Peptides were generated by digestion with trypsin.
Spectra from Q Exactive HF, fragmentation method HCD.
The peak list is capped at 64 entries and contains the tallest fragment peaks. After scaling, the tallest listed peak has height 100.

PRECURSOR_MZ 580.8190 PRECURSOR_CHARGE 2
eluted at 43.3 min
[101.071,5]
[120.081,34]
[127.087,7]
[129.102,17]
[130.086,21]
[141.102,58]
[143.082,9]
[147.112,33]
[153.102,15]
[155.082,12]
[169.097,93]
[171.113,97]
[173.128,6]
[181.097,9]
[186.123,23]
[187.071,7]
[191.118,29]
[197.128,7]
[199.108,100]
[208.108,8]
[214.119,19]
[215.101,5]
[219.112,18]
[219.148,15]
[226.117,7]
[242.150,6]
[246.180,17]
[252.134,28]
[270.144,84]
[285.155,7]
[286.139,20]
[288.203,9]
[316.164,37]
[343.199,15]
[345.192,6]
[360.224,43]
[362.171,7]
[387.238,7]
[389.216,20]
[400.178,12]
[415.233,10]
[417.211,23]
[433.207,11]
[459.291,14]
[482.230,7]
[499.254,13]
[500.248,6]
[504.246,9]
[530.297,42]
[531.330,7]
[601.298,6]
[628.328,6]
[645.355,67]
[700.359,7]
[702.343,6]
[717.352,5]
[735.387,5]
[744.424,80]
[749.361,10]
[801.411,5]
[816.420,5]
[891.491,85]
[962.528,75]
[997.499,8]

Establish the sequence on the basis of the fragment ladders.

Converting the precursor at m/z 580.8190 (2+) to neutral mass gives 1159.623 Da.

The y ions, taken from the C-terminus, build up from water plus a proton (19.018):
y1 147.112: +128.094 = K
y2 246.180: +99.068 = V
y3 360.224: +114.044 = N
y4 459.291: +99.067 = V
y ion 645.355: +186.064 = maybe W, or A + D, or E + G; order not shown
y ion 744.424: +99.069 = V
y ion 891.491: +147.067 = F
y ion 962.528: +71.037 = A
Gap from the last y ion to MH+: 198.10 = maybe P + T; order not shown

b series, reading in from the N-terminus, initial value a proton (1.007):
b2 199.108: +198.101 = maybe P + T; order not shown
b3 270.144: +71.036 = A
b4 417.211: +147.067 = F
b ion 702.343: +285.132 = maybe E + R, or V + W; order not shown
b ion 801.411: +99.068 = V
The whole peptide (MH+ - H2O) lies 341.21 above the last b ion, matching a gap of unknown composition

Together the steps give (198.101 Da)AFV(186.064 Da)VNVK, with each open stretch written as its mass.

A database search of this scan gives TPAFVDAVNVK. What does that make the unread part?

198.101 = TP (calculated 198.100)
186.064 = DA (calculated 186.064)
Its calculated mass is 1159.624 Da, and the precursor gives 1159.623.

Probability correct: 0.99
Identified fragments: 147.112 y1; 246.180 y2; 360.224 y3; 459.291 y4; 645.355 y6; 744.424 y7; 891.491 y8; 962.528 y9; 530.297 y10^2+; 199.108 b2; 270.144 b3; 417.211 b4; 702.343 b7; 801.411 b8; 129.102 y1-H2O; 130.086 y1-NH3; 343.199 y3-NH3; 628.328 y6-NH3; 181.097 b2-H2O; 252.134 b3-H2O; 997.499 b10-NH3; 171.113 a2; 242.150 a3; 389.216 a4; 141.102 internal PA-CO; 169.097 internal PA; 186.123 internal VN-CO; 187.071 internal DA; 191.118 internal AF-CO; 214.119 internal VN; 215.101 internal VD; 219.112 internal AF; 285.155 internal AVN; 286.139 internal VDA; 316.164 internal PAF; 362.171 internal FVD; 400.178 internal DAVN; 415.233 internal PAFV; 433.207 internal AFVD; 601.298 internal PAFVDA; 120.081 Imm-F